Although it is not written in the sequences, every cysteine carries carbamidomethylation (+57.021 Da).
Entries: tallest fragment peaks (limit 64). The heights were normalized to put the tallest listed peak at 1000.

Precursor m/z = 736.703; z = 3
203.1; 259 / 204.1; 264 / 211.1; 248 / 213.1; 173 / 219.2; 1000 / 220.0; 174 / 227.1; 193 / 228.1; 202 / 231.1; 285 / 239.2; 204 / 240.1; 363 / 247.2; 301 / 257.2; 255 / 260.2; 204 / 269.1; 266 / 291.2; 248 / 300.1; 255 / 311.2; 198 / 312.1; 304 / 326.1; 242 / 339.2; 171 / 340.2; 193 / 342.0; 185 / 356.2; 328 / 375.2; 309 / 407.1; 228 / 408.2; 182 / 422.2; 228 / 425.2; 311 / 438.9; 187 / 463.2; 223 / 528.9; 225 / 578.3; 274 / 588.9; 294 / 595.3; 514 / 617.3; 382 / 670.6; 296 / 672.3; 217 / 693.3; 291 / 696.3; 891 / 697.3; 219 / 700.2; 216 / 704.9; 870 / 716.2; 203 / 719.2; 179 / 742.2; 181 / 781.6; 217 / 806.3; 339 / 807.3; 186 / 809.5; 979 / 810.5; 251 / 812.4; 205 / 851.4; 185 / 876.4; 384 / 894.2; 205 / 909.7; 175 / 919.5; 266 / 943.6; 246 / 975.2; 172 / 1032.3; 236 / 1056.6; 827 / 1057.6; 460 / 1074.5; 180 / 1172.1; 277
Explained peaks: y3^2 at 213.1, y2 at 312.1, b3 at 342.0, y3 at 425.2, y5-NH3 at 578.3, y11^2 at 588.9, y5 at 595.3, y12^2 at 617.3, y6 at 696.3, y6 isotope at 697.3, b13^2 at 700.2, y7 at 809.5, y7 isotope at 810.5, b9 at 1032.3
Top candidate: GHM(ox)EFEEVGPGNVLTGLIHR
Confidence in the match: high, 90%
Runners-up: -
Monoisotopic mass: 2207.0793 Da
Intensity explained: 27%
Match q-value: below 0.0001
From protein: Polyketide biosynthesis malonyl CoA-acyl carrier protein transacylase PksC (pksC, O34825)
Location: 259-278
Taxon: Bacillus subtilis
Stretches of unproven order: G1-M3, E4-V8, P10-V13, G16-L17, H19-R20

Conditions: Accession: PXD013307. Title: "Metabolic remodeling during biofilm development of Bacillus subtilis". The sample was prepared from Bacillus subtilis subsp. subtilis NCIB 3610 = ATCC 6051 = DSM 10. Experimental condition: strain: NCIB 3610; material: pellicle biofilm cells; time: 28 h. Digested with trypsin. Precursor fragmentation: HCD. Fragments were measured at unit resolution, so match them within 0.5 m/z.